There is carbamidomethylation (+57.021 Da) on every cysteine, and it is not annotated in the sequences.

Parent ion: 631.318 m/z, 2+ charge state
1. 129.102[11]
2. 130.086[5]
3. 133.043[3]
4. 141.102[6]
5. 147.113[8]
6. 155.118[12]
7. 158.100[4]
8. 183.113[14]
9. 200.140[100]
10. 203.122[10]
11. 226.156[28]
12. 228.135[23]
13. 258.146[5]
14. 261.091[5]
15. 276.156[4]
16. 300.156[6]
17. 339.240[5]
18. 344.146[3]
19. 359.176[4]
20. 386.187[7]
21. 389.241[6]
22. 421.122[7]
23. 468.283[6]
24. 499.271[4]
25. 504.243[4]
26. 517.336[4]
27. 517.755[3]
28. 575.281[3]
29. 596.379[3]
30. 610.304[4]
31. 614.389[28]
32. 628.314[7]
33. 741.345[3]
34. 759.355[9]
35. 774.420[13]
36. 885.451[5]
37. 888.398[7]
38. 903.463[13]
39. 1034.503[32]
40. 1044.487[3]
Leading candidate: NIMECPKLEK (0.99)
Mods: only the fixed ones; Chemical formula: C53H92N14O17S2; Share of listed intensity explained: 78%; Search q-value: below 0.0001; From protein: Large ribosomal subunit protein uL5 (rplE, Q8RIG8); Location: 28-37; Organism: Fusobacterium nucleatum; Neutral mass: 1260.621 Da; Stretches of unproven order: N1-I2
Assignments: a2 200.140; y8 1034.503; internal PK 226.156; y5 614.389; b2 228.135; y6 774.420; y7 903.463; y1-18 129.102; y1 147.113; internal CPK 386.187; internal MEC 421.122; internal PKLE 468.283; y3 389.241; y1-17 130.086; internal ME 261.091; internal PKL 339.240; y2-18 258.146; y7-18 885.451; b3 359.176; internal CPKL 499.271; y2 276.156; y4 517.336; y5-18 596.379; C(cam) immonium 133.043; y8^2 517.755

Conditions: Organism(s): Fusobacterium nucleatum subsp. nucleatum ATCC 23726. The sample: strain: ATCC 23726; material: cells; genome: NZ_CP028109.1. The digesting enzyme was trypsin. Spectra from Orbitrap Fusion, fragmentation method HCD.